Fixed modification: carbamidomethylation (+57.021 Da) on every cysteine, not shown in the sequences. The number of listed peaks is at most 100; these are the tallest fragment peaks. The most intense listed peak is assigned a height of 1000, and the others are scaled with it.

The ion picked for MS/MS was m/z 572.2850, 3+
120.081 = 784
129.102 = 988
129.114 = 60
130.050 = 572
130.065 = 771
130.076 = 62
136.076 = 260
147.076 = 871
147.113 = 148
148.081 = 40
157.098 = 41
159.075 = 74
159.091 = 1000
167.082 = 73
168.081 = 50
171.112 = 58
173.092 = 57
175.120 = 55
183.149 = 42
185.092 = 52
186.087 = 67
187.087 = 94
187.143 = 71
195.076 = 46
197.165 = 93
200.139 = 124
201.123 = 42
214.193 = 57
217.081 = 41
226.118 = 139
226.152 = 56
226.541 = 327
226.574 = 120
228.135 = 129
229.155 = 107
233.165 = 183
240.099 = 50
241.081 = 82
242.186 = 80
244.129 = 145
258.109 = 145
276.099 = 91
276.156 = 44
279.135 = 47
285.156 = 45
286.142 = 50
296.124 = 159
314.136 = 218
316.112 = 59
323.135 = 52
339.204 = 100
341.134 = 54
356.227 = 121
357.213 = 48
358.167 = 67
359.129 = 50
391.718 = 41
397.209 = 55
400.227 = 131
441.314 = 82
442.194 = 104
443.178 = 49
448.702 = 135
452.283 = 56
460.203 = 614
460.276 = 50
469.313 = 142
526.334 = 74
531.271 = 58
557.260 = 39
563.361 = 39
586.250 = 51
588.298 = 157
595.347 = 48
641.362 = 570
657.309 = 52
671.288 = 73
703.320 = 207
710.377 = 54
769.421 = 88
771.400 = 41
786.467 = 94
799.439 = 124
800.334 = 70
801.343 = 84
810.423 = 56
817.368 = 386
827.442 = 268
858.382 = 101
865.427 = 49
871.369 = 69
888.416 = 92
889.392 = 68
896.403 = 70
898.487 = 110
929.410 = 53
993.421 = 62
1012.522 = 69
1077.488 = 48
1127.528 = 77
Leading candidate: KINIGDWANDKPSEQ (secure, 99%)
Mods: none
Chemical formula: C74H115N21O26
Monoisotopic mass: 1713.8322 Da
Precursor mass error: +0.6 ppm
Share of listed intensity explained: 51%
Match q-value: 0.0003
Peptide ends: one end was not made by the enzyme
Order not fixed by the main ion series: K1-I2, P12-E14
Ion assignments: 159.091 -> immonium W | 147.076 -> y1 | 460.203 -> y4 | 130.050 -> y1-NH3 | 641.362 -> b6 | 817.368 -> y7 | 827.442 -> b7 | 314.136 -> internal-PSE | 703.320 -> y6 | 296.124 -> internal-PSE-H2O | 588.298 -> y5 | 258.109 -> y2-H2O | 244.129 -> internal-DK | 469.313 -> b4 | 228.135 -> internal-IN | 200.139 -> internal-IN-CO | 356.227 -> b3 | 898.487 -> b8 | 442.194 -> y4-H2O | 339.204 -> b3-NH3 | 441.314 -> a4 | 242.186 -> b2 | 526.334 -> b5 | 167.082 -> internal-PS-H2O | 800.334 -> y7-NH3 | 871.369 -> y8-NH3 | 1012.522 -> b9 | 186.087 -> internal-AN | 171.112 -> internal-IG | 214.193 -> a2 | 226.152 -> b4-H2O²⁺ | 452.283 -> b4-NH3 | 185.092 -> internal-PS | 586.250 -> y10-H2O²⁺ | 286.142 -> y5-NH3²⁺ | 443.178 -> y4-NH3 | 285.156 -> internal-NIG | 157.098 -> internal-PS-CO | 217.081 -> internal-SE | 148.081 -> y1+i

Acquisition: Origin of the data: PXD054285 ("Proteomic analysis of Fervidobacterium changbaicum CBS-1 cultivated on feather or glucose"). Species: Fervidobacterium changbaicum. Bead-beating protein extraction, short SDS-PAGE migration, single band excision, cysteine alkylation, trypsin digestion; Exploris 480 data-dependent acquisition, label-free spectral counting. The sample: strain: CBS-1; genome: CP026721. Digestion was done with trypsin. Measured on Orbitrap Exploris 480.